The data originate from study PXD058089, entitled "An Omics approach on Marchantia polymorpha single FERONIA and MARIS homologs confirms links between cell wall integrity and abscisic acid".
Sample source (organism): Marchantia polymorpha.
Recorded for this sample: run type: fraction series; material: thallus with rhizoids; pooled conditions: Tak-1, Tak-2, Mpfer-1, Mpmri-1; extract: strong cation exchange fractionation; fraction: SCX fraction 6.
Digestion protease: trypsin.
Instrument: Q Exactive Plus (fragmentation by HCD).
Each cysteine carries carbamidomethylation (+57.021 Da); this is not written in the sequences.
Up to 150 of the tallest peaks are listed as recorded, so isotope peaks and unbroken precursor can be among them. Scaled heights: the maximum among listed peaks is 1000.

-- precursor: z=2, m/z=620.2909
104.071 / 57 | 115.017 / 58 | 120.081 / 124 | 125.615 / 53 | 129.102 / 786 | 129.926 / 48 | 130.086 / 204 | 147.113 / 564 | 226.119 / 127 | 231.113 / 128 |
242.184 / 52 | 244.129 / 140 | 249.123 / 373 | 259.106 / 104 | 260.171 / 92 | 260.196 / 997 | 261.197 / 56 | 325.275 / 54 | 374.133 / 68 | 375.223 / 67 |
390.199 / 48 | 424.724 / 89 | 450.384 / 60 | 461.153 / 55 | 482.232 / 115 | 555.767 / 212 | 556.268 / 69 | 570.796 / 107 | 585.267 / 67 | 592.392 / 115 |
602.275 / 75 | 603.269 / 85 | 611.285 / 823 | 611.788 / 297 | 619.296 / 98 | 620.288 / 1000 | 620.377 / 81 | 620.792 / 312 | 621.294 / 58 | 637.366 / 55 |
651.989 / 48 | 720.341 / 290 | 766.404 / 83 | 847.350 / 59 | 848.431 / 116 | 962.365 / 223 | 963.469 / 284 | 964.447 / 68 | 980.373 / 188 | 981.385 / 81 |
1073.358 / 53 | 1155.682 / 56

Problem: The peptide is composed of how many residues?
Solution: Residue count: 10.

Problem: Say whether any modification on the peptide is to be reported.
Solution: No, none.

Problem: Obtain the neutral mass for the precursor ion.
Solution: From (m/z − 1.00728) × 2 we get 1238.567 Da.

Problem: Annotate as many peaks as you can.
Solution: 147.113 = y1 +K, 260.196 = y2 +L, 375.223 = y3 +D, 720.341 = y6 +TED, 848.431 = y7 +K, 424.724 = y7++, 963.469 = y8 +D, 482.232 = y8++, 555.767 = y9++ +F, 980.373 = b8, 129.102 = y1-H2O, 130.086 = y1-NH3, 242.184 = y2-H2O, 602.275 = y5-NH3, 259.106 = b2-H2O, 374.133 = b3-H2O, 603.269 = b5-H2O, 847.350 = b7-H2O, 962.365 = b8-H2O, 249.123 = a2, 611.285 = parent-H2O++, 620.288 = parent++, 244.129 = internal DK, 461.153 = internal TEDD, 120.081 = imm(F), 261.197 = y2 M+1, 556.268 = y9++ M+1, 611.788 = parent-H2O++ M+1, 620.792 = parent++ M+1, 621.294 = parent++ M+2, 981.385 = b8 M+1

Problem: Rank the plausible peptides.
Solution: EFDKTEDDLK - 99%

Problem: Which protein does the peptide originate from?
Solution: AAA+ ATPase domain-containing protein (AXG93_2550s1050, A0A176VLC5), residues 93 to 102 (other genes whose proteins hold it: 1).

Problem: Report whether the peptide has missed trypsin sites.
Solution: Cleavage was missed after K4, for a total of 1.

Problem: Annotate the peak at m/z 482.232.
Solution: The peak at m/z 482.232 is the ion y8++, which here means the last 8 residues (DKTEDDLK), charge 2+.